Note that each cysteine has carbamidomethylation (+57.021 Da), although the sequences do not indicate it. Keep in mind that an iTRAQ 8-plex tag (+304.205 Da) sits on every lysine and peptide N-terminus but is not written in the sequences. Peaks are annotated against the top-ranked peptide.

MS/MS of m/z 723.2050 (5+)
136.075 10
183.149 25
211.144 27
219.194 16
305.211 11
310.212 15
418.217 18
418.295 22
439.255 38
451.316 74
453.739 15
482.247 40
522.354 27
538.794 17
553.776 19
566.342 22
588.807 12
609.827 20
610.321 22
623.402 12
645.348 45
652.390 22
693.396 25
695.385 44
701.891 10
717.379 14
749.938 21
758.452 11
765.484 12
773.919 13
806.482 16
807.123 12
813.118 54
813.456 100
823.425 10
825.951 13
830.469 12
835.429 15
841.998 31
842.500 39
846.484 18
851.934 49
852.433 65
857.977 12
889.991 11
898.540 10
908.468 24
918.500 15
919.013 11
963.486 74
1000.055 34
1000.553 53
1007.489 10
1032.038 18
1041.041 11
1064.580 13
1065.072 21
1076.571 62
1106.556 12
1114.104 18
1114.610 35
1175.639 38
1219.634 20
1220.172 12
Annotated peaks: 813.456 -> y20+++ isotope; 451.316 -> y1; 963.486 -> b6; 1076.571 -> b7; 813.118 -> y20+++; 1000.553 -> y16++ isotope; 1175.639 -> b8; 439.255 -> internal PIVE; 1114.610 -> y18++ isotope; 1000.055 -> y16++; 522.354 -> y2; 418.295 -> b1; 1114.104 -> y18++; 310.212 -> internal LVP; 835.429 -> b4; 717.379 -> y11++; 773.919 -> y12++; 1064.580 -> y17++; 623.402 -> y3; 830.469 -> y13++; 305.211 -> tag ion
ID: ICQEAGLVPIVEPEILIDGTHDLATTAK
Assignment confidence: 99%
Elemental formula: C146[13C]14H267N39[15N]2O50S; Calculated mass: 3610.9742 Da; Matched intensity: 45%; Bond coverage: 14 of 27; Protein match: Fructose-bisphosphate aldolase (FbaC5, B7GE67); Residues: 216-243; Precursor neutral mass: 3610.989 Da

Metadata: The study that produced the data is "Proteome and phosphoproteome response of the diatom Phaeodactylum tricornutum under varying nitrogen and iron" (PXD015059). The sample comes from Phaeodactylum tricornutum. The sample: material: cells. Digestion was done with trypsin. Spectra from LTQ Orbitrap Velos.